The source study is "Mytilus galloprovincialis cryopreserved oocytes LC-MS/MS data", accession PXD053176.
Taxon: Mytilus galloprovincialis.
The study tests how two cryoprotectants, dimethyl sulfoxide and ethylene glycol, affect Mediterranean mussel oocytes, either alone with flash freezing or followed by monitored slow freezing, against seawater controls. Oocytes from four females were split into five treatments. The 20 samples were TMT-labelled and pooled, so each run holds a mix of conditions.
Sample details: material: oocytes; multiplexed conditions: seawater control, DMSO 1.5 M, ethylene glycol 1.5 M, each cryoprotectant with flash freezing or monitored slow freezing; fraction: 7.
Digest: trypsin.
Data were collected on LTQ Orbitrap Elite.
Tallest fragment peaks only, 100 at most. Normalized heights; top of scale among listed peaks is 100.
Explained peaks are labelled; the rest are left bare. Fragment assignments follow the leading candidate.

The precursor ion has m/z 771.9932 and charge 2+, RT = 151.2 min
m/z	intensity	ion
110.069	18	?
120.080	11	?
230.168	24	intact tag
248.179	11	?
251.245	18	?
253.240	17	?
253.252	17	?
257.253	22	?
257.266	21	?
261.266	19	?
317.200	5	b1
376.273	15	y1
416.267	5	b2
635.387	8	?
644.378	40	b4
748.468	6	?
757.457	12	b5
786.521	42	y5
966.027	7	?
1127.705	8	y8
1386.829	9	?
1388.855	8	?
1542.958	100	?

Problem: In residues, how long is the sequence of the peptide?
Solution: 10 residues long.

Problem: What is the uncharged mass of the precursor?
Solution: First m/z − 1.00728, then × 2: 1541.972 Da.

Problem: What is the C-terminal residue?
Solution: It is lysine (K).

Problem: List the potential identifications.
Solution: [TMT6plex]-SVLDIPLTVK[TMT6plex]
Confidence: 99%

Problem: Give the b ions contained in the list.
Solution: b1, b2, b4 and b5.

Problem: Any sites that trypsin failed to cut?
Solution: No.

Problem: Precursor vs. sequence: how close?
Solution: The expected m/z is 771.9972, making the error -5.2 ppm.